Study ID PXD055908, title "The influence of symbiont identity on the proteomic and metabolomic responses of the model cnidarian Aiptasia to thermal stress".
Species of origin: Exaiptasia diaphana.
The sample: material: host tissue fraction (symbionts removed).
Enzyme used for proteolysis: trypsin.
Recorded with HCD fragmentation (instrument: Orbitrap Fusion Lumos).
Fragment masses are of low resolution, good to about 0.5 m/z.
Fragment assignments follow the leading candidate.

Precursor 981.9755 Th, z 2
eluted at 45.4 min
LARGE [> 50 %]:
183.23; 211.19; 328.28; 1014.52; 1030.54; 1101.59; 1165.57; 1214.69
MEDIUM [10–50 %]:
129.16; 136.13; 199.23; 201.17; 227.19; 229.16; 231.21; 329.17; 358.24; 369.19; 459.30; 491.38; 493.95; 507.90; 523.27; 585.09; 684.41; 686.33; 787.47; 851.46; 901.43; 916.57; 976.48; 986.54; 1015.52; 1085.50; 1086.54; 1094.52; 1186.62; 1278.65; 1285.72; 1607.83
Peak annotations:
- y2, 231.21
- y3, 328.28
- y4, 491.38
- b5, 684.41
- b7, 901.43
- b8, 1014.52
- b8^2, 507.90
- b9, 1085.50
- b10, 1186.62
- a14, 1607.83
- Imm-Y, 136.13
- b8 13C, 1015.52
- b9 13C, 1086.54
Rank 1: [+57.0215]-NRNNQC[+57.0215]GIATQASYPLV [0.70]; else other [0.30]